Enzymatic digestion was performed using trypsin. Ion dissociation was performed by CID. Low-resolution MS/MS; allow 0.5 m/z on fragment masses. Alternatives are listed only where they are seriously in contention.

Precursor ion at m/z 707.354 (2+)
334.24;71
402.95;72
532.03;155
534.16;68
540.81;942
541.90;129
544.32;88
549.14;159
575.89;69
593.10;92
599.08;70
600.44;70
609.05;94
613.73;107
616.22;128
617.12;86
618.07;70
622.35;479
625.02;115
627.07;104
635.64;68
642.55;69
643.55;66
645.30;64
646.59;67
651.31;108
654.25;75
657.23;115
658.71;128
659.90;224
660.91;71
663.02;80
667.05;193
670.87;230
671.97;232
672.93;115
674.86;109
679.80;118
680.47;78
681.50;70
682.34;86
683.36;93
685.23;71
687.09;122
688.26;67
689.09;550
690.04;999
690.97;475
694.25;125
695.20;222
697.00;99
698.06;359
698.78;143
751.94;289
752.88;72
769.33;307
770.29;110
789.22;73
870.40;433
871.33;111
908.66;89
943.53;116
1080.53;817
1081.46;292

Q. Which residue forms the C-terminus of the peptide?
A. Residue: arginine (R).

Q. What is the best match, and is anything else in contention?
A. IGYPITGYGTESR
Match confidence: very strong, 99%
Other candidates: -

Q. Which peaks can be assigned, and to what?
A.
* 334.24 = b3
* 540.81 = y10++
* 544.32 = b5
* 549.14 = y5
* 622.35 = y11++
* 645.30 = b6
* 694.25 = y6-H2O
* 695.20 = y6-NH3
* 698.06 = p-H2O++
* 769.33 = y7
* 770.29 = y7 iso1
* 870.40 = y8
* 871.33 = y8 iso1
* 1080.53 = y10
* 1081.46 = y10 iso1

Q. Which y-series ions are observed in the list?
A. y5, y7, y8, y10 and y11.

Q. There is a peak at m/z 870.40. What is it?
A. m/z 870.40 is y8: the last 8 residues (TGYGTESR), charge 1+.